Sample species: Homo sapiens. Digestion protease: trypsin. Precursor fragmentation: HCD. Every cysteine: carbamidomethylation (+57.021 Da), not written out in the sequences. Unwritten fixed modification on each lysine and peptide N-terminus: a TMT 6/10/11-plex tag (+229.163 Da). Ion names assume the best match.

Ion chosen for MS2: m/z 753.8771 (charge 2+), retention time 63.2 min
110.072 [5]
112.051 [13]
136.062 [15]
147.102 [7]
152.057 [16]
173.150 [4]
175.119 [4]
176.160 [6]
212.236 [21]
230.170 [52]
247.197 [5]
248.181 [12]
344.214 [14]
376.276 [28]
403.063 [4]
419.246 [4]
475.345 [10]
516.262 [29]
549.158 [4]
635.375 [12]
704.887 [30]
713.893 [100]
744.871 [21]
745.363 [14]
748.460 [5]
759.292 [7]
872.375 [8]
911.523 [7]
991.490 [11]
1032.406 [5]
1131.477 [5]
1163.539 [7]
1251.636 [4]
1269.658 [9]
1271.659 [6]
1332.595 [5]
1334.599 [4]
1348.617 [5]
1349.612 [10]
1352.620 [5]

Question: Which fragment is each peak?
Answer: 376.28: y1 +K, 475.35: y2 +V, 635.38: y3 +C, 748.46: y4 +L, 991.49: y5 +Y(+79.97), 1163.54: y7 +GD, 344.21: b1 +N, 516.26: b3 +GD, 759.29: b4 +Y(+79.97), 872.38: b5 +L, 1032.41: b6 +C, 1131.48: b7 +V, 704.89: parent-H3PO4(2+), 744.87: parent-H2O(2+), 745.36: parent-NH3(2+), 230.17: cleaved tag

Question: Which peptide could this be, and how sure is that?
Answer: {"NGDY(+79.97)LCVK": "99%"}

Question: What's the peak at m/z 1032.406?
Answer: mz=1032.406; ion=b6; description=the first 6 residues (NGDYLC), charge 1+